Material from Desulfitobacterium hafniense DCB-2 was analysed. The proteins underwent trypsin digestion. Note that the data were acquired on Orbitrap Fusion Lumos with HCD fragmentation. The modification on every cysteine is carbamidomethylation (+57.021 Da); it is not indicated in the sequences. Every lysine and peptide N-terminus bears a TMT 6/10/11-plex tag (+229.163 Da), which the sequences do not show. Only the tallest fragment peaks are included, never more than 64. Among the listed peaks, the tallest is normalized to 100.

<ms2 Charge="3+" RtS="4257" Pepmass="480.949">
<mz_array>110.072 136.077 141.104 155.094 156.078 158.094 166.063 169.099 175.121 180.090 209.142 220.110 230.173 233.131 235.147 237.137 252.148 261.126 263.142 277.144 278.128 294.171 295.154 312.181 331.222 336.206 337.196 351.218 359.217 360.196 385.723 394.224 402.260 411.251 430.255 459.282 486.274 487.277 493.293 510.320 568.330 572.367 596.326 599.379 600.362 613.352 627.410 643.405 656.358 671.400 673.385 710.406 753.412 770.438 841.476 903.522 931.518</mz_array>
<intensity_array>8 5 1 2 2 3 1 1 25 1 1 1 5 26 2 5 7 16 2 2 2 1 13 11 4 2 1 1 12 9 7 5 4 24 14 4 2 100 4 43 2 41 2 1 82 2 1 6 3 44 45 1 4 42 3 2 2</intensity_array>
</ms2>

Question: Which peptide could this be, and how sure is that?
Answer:
1. EAGLAPYVVHR [99%]

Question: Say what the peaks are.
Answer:
immonium H	110.072
immonium Y	136.077
internal AP-CO	141.104
y1-NH3	158.094
internal AP	169.099
y1	175.121
internal VH-CO	209.142
whole tag	230.173
internal PY-CO	233.131
internal YV-CO	235.147
internal VH	237.137
internal PY	261.126
internal YV	263.142
y2-H2O	294.171
y2-NH3	295.154
y2	312.181
a1	331.222
internal VVH	336.206
y5++	337.196
b1	359.217
internal PYV	360.196
y6++	385.723
y3-NH3	394.224
a2	402.260
y3	411.251
b2	430.255
a3	459.282
b3	487.277
y4-NH3	493.293
y4	510.320
a4	572.367
internal PYVVH	596.326
b4	600.362
a5	643.405
y5-NH3	656.358
b5	671.400
y5	673.385
y6-NH3	753.412
y6	770.438
y7	841.476
a7	903.522
b7	931.518

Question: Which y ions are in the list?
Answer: y1, y2, y3, y4, y5, y6 and y7.

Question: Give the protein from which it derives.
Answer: Diguanylate cyclase and metal dependent phosphohydrolase (Dhaf_4565, B8FWR8), residues 53 to 63.

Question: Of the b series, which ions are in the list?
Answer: b1, b2, b3, b4, b5 and b7.

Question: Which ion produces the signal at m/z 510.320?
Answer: That peak, m/z 510.320, is y4: the last 4 residues (VVHR), charge 1+.